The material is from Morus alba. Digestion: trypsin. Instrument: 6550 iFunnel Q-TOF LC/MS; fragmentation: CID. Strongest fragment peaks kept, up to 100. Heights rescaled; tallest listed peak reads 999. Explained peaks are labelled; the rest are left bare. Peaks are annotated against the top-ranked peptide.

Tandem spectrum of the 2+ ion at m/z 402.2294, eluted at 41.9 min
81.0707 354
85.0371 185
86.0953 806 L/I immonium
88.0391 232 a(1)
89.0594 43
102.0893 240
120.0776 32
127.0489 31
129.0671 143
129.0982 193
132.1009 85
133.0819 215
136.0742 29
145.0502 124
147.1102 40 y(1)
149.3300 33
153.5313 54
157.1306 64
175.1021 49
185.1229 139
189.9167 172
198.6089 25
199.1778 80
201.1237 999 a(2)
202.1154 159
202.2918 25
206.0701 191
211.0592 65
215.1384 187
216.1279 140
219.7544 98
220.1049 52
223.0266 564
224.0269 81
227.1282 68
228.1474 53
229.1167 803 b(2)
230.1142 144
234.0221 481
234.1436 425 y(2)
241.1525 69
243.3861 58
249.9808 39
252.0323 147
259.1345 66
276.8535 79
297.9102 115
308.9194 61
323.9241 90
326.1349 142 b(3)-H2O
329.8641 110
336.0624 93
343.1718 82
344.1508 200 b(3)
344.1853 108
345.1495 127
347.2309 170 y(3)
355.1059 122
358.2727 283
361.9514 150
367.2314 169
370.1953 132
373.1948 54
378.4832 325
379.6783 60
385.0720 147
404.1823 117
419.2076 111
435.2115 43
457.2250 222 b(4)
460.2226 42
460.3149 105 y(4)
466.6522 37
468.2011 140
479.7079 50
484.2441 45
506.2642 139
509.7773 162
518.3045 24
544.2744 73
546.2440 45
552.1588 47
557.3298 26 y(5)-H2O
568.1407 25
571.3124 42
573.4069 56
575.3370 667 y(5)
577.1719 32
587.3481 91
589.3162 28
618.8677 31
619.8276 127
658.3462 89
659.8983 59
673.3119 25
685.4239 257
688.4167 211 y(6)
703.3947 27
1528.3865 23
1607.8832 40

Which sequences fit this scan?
{"DLDLISK": 0.98}

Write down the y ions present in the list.
y1, y2, y3, y4, y5 and y6.

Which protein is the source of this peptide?
Glycine-rich protein (L484_021067, W9R1K2, Morus notabilis), residues 169 to 175 (not unique: other genes encoding it, 1).

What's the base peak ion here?
The peak at m/z 201.1237 is the ion a(2), which here means the first 2 residues (DL), charge 1+, minus CO.